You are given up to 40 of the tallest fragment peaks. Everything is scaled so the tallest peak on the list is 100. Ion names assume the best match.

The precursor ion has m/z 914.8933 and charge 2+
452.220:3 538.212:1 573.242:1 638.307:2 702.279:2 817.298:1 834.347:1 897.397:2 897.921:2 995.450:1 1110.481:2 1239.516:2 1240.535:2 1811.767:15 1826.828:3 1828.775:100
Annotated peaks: y3 +YNR = 452.220; y4 +W = 638.307; y8 = 995.450; y9 +D = 1110.481; y10 +E = 1239.516; b4-NH3 = 573.242; b5-NH3 = 702.279; b6-NH3 = 817.298; parent = 1828.775
Candidate: QC[+57.0215]SK[+86.0368]EDGGGWWYNR, 40%
Observed mass: 1827.772 Da

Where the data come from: Sample source (organism): Mus musculus. Sample conditions: material: kidney. Protease used: trypsin. What were the spectra measured on? timsTOF Pro. Where isotope peaks gave a fragment's charge, it was converted to its singly charged m/z.